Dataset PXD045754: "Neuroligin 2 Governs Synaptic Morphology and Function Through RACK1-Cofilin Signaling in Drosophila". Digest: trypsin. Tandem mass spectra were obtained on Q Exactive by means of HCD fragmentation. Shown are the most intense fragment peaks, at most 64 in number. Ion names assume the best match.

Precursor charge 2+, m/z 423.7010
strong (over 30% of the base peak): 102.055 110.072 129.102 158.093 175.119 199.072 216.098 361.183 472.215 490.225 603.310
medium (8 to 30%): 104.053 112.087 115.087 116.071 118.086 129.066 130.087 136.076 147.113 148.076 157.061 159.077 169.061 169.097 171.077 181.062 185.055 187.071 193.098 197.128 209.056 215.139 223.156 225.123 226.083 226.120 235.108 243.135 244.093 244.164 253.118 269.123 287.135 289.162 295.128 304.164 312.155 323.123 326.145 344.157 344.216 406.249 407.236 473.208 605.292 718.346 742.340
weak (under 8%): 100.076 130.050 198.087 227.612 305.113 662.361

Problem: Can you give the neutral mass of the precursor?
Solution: Mass (neutral) 845.387 Da, computed as (m/z − 1.00728) × 2.

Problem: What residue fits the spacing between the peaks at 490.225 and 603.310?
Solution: A residue mass of 113.084, that of leucine or isoleucine (L/I), matches the observed gap of 113.085.

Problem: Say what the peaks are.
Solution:
175.119: y1
304.164: y2
361.183: y3
490.225: y4
603.310: y5
244.093: b2
158.093: y1-NH3
287.135: y2-NH3
344.157: y3-NH3
472.215: y4-H2O
226.083: b2-H2O
216.098: a2
159.077: internal-EG-CO
169.061: internal-EG-H2O
187.071: internal-EG
215.139: internal-EL-CO
225.123: internal-EL-H2O
243.135: internal-EL
102.055: imm E
112.087: imm R-NH3

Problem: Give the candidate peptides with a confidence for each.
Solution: NELEGER
Estimated probability: 99%
Not ruled out: none in contention

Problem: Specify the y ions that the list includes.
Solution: y1, y2, y3, y4 and y5.

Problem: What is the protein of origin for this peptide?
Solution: Medium-chain acyl-CoA ligase ACSF2, mitochondrial (Acsf2, Q9VMR6), residues 266 to 272.

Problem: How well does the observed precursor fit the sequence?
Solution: That is an error of -0.5 ppm, since the calculated m/z is 423.7012.